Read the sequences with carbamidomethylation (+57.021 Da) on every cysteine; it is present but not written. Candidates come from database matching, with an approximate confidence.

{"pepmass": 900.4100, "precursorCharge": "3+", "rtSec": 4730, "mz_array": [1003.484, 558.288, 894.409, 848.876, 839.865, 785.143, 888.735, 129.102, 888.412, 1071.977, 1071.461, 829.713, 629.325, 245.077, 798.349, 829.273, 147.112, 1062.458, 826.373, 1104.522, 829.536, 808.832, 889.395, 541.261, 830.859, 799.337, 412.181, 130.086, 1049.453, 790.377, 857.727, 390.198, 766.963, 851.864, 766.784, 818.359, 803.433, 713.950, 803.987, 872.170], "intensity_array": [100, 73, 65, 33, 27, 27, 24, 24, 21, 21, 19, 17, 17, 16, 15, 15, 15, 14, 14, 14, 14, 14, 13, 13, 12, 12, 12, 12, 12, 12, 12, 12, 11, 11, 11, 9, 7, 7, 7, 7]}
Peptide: EDVNKQEEKNEDHTPNYAPANEK
Confidence: strong
PTMs: none
Elemental formula: C112H171N33O45
Explained intensity: 63%
Bonds covered: 7 of 22
Protein: Equatorin (EQTN, Q9NQ60)
Protein positions: 35-57
Fragment matches: 129.102 is y1-18 | 130.086 is y1-17 | 147.112 is y1 | 245.077 is b2 | 390.198 is y3 | 412.181 is int(PANE) | 541.261 is y5-17 | 558.288 is y5 | 629.325 is y6 | 798.349 is b13(2+) | 839.865 is b14-18(2+) | 848.876 is b14(2+) | 888.412 is y8-18 | 894.409 is precursor-18(3+) | 1003.484 is y9 | 1062.458 is b18-18(2+) | 1071.461 is b18(2+) | 1104.522 is y10

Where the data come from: The biological material was derived from Homo sapiens. Conditions of this sample: material: ejaculated spermatozoa. Fragmentation method: HCD.